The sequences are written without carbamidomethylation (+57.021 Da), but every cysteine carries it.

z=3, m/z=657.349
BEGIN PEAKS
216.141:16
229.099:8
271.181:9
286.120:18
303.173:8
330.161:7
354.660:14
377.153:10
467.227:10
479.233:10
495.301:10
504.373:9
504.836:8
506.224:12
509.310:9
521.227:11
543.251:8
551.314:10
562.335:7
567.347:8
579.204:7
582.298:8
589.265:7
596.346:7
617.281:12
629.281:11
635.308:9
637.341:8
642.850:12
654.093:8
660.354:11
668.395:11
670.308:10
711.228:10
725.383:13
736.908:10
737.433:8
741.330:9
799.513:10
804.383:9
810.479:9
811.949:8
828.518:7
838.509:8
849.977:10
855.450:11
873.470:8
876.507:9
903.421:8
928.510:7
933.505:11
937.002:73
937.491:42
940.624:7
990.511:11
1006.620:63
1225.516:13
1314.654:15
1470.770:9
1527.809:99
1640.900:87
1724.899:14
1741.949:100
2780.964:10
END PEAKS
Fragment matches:
ion	m/z
y5	567.347
y7	737.433
y9	1006.620
y12	1470.770
y13	1527.809
y14	1640.900
y15	1741.949
y16++	937.002
b2	229.099
y2-NH3	271.181
y8-NH3	876.507
y9-NH3++	495.301
y14-H2O++	811.949
y15-NH3	1724.899
Leading candidate: PMTLGYWDIRGLAHAIR
Match probability: 99%
PTMs: none
Neutral mass: 1969.025 Da

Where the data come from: The sample was prepared from Mus musculus. Sample conditions: material: sperm from caudal epididymis; time: 8 weeks old; multiplexed genotypes: Tmem232 knockout and wild type. enzyme=trypsin. Measurements were performed with timsTOF Pro as the instrument. Fragment peaks have been charge-reduced to 1+ wherever their charge could be determined.